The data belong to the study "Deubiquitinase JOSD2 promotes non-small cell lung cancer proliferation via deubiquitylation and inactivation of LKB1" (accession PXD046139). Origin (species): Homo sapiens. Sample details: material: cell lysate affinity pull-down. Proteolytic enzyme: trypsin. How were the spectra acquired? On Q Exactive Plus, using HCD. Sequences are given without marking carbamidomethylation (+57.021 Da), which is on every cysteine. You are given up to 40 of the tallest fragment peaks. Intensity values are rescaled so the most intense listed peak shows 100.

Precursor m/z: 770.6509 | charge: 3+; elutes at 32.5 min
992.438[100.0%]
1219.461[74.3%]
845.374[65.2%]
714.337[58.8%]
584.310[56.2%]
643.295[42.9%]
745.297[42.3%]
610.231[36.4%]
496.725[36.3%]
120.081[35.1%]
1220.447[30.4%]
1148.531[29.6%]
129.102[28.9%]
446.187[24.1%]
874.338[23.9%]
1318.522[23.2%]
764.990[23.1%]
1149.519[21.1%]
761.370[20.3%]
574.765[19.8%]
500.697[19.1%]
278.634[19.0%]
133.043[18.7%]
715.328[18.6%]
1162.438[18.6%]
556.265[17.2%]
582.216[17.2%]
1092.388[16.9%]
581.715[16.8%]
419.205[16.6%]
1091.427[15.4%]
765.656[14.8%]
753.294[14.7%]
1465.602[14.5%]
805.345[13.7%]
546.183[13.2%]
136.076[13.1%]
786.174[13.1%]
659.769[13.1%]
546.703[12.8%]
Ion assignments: y3 at 419.205 | y4 at 556.265 | y4²⁺ at 278.634 | y5 at 643.295 | y6 at 714.337 | y7 at 845.374 | y8 at 992.438 | y8²⁺ at 496.725 | y10 at 1148.531 | y10²⁺ at 574.765 | b3 at 446.187 | b6 at 745.297 | b7 at 874.338 | b10 at 1162.438 | b10²⁺ at 581.715 | b11 at 1219.461 | b11²⁺ at 610.231 | b12 at 1318.522 | b12²⁺ at 659.769 | b13 at 1465.602 | parent-NH3³⁺ at 764.990 | imm. F at 120.081 | imm. C(cam) at 133.043 | b10²⁺+i at 582.216
Assignment: RECPSDECGAGVFMASHFD[Dehydrated]R
Estimated confidence: 85%
Mods: dehydration on D19
Calculated mass: 2308.9412 Da
Share of listed intensity explained: 71%
Bond coverage: 11 of 19
Protein: Ubiquitin-ribosomal protein eS31 fusion protein (RPS27A, P62979)
Protein positions: 119-138
Order not shown by the fragments: R1-C3, P4-D6, C8-A10, F18-R20